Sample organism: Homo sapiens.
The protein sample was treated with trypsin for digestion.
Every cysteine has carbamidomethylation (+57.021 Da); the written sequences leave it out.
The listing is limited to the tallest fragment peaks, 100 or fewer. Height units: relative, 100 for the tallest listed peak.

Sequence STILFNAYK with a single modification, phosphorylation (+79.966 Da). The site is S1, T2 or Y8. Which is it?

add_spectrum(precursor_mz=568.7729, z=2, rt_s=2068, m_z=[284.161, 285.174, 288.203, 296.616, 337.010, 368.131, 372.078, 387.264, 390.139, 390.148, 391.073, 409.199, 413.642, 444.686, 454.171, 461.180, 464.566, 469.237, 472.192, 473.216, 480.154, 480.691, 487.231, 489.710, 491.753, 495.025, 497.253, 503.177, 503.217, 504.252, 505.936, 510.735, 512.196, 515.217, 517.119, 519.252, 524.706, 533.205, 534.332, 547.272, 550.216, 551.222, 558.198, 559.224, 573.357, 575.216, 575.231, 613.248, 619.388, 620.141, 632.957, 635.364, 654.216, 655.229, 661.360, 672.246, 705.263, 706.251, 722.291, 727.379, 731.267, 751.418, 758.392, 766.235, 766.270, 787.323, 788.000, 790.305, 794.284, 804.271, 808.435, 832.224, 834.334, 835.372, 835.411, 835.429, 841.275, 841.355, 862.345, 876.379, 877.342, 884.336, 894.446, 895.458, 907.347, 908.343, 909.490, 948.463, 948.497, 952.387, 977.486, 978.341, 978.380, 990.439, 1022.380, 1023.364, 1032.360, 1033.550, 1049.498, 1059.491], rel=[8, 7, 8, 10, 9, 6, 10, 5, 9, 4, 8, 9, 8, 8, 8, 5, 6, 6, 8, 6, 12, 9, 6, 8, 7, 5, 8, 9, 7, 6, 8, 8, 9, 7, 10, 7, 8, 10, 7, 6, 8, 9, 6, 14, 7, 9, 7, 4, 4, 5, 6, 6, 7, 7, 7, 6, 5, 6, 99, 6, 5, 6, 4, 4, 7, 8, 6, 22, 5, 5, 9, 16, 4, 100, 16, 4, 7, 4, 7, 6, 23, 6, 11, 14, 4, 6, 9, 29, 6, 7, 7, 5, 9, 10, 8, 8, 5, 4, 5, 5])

y5+ at 722.291, y6+ at 835.372 and y7+ at 948.463 can be matched with the modification on Y8, but not with it on T2. ion(s): y5+ at 722.291, y6+ at 835.372 and y7+ at 948.463 | fits: Y8 | does not fit: S1. Site assignment: Y8 (STILFNAY[Phospho]K).

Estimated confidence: 0.99
Assigned peaks:
- y6+, 835.372
- y5+, 722.291
- y7+, 948.463
- b8+, 990.439
- y2+, 390.139
- y4+, 575.216
- b3-H2O+, 284.161
- y4-NH3+, 558.198
- y3+, 461.180
- y5-NH3+, 705.263
- y8+, 1049.498